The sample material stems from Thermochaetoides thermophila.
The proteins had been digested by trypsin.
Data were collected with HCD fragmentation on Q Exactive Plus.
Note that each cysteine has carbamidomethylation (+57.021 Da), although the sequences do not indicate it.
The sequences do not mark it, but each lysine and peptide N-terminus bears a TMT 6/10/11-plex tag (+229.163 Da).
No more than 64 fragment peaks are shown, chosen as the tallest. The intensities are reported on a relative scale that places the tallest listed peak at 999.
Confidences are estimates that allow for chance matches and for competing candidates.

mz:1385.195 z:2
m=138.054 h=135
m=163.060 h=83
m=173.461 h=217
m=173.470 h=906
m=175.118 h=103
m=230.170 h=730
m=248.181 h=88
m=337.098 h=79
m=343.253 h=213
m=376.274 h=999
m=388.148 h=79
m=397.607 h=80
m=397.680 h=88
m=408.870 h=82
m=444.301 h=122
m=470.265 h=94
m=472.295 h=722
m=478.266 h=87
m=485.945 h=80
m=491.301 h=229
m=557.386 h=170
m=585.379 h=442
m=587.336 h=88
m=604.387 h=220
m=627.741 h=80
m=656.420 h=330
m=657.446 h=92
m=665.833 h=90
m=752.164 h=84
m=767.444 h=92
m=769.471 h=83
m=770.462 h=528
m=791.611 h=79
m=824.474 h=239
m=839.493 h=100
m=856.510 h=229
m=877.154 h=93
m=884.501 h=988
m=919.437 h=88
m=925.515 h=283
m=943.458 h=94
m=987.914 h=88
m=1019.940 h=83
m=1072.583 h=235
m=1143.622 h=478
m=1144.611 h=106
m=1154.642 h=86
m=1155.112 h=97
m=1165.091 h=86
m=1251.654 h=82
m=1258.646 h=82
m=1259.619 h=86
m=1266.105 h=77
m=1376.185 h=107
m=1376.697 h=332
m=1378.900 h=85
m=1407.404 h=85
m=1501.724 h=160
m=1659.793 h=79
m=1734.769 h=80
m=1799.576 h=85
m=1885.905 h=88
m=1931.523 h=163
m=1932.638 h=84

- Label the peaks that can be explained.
  376.274: y1 +K | 491.301: y2 +D | 604.387: y3 +L | 767.444: y4 +Y | 824.474: y5 +G | 925.515: y6 +T | 1072.583: y7 +F | 1143.622: y8 +A | 1258.646: y9 +D | 1501.724: y11 +DQ | 1885.905: y15 | 943.458: y15²⁺ | 343.253: b1 +L | 472.295: b2 +E | 585.379: b3 +I | 656.420: b4 +A | 770.462: b5 +N | 884.501: b6 +N | 444.301: a2 | 557.386: a3 | 856.510: a6 | 1376.185: prec-H2O²⁺ | 1376.697: prec-NH3²⁺ | 230.170: intact tag

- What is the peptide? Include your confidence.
  LEIANNPGTEDQDAFTGYLDK
ID confidence: 99%
Alternative assignments: none close

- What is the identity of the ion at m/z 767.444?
  The peak at m/z 767.444 belongs to y4, i.e. the last 4 residues (YLDK), charge 1+.

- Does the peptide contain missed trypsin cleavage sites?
  No.

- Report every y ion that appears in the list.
  y1, y2, y3, y4, y5, y6, y7, y8, y9, y11 and y15.

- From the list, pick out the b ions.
  b1, b2, b3, b4, b5 and b6.